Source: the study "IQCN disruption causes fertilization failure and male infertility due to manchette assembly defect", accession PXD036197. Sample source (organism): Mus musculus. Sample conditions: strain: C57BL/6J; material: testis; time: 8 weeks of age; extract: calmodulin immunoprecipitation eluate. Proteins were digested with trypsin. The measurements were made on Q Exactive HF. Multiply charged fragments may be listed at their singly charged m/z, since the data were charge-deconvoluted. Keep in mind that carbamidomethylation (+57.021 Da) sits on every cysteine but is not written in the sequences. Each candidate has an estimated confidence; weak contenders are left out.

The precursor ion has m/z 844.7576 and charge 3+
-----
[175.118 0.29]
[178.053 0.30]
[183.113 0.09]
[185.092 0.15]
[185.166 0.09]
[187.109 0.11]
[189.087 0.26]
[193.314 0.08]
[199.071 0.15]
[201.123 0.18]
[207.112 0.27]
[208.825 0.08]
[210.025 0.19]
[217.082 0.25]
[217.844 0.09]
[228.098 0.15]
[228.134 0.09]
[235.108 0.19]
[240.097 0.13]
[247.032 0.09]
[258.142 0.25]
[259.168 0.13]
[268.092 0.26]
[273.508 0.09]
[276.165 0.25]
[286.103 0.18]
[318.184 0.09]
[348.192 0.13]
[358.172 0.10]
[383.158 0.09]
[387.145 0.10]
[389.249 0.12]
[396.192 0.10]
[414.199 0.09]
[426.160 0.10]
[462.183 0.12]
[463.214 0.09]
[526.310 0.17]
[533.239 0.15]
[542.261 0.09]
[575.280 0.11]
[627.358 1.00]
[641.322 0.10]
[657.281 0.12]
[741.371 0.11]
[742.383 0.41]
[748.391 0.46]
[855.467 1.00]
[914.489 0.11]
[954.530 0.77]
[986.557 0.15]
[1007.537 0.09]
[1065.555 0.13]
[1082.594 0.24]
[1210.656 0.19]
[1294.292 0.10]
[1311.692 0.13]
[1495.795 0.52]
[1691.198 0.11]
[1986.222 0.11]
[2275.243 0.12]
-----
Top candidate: DTSTGLSFLDPSTQQVLDTHLTR
Chance of being right: 0.99
Monoisotopic mass: 2531.2504 Da
Precursor mass error: +0.2 ppm
Share of listed intensity explained: 70%
Bonds covered: 14 of 22
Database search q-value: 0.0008
Observed mass: 2531.251 Da
Stretches of unproven order: D1-T2, S3-G5, L6-D10, P11-S12
Peak identities:
-----
[175.118 0.29] [y1]
[178.053 0.30] [?]
[183.113 0.09] [internal LS-H2O]
[185.092 0.15] [internal PS]
[185.166 0.09] [?]
[187.109 0.11] [?]
[189.087 0.26] [a2]
[193.314 0.08] [?]
[199.071 0.15] [b2-H2O]
[201.123 0.18] [internal LS]
[207.112 0.27] [internal SF-CO]
[208.825 0.08] [?]
[210.025 0.19] [?]
[217.082 0.25] [b2]
[217.844 0.09] [?]
[228.098 0.15] [?]
[228.134 0.09] [internal QV]
[235.108 0.19] [internal SF]
[240.097 0.13] [?]
[247.032 0.09] [?]
[258.142 0.25] [internal GLS]
[259.168 0.13] [?]
[268.092 0.26] [?]
[273.508 0.09] [?]
[276.165 0.25] [y2]
[286.103 0.18] [b3-H2O]
[318.184 0.09] [?]
[348.192 0.13] [internal LSF]
[358.172 0.10] [internal TQQ]
[383.158 0.09] [?]
[387.145 0.10] [b4-H2O]
[389.249 0.12] [y3]
[396.192 0.10] [?]
[414.199 0.09] [internal PSTQ]
[426.160 0.10] [?]
[462.183 0.12] [b5]
[463.214 0.09] [?]
[526.310 0.17] [y4]
[533.239 0.15] [?]
[542.261 0.09] [?]
[575.280 0.11] [?]
[627.358 1.00] [y5]
[641.322 0.10] [internal PSTQQV]
[657.281 0.12] [?]
[741.371 0.11] [?]
[742.383 0.41] [y6]
[748.391 0.46] [y13^2]
[855.467 1.00] [y7]
[914.489 0.11] [?]
[954.530 0.77] [y8]
[986.557 0.15] [?]
[1007.537 0.09] [?]
[1065.555 0.13] [y9-NH3]
[1082.594 0.24] [y9]
[1210.656 0.19] [y10]
[1294.292 0.10] [?]
[1311.692 0.13] [y11]
[1495.795 0.52] [y13]
[1691.198 0.11] [?]
[1986.222 0.11] [?]
[2275.243 0.12] [?]
-----